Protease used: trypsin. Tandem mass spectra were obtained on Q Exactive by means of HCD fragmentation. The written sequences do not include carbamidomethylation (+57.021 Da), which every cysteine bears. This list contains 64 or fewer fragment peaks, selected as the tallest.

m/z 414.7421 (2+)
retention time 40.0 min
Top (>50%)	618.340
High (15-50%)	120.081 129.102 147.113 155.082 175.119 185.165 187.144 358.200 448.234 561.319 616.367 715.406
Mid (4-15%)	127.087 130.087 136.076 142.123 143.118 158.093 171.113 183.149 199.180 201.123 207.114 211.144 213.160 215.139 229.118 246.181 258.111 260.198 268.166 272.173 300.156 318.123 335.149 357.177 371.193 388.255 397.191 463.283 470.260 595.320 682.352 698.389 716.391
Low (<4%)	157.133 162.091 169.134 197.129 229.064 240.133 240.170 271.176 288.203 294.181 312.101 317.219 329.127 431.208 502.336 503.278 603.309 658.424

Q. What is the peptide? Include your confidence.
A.
1) IPGIICR, almost certain

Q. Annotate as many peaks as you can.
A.
127.087: int PG-28
143.118: int GI-28
155.082: int PG
158.093: y1-17
171.113: int GI
175.119: y1
183.149: a2
211.144: b2
240.170: a3
268.166: b3
318.123: y2-17
335.149: y2
358.200: y6^2
431.208: y3-17
448.234: y3
561.319: y4
618.340: y5

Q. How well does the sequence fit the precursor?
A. Calculated m/z: 414.7416; error: +1.1 ppm.

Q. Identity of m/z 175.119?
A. That peak, m/z 175.119, is y1: the last residue (R), charge 1+.

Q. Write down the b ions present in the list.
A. b2 and b3.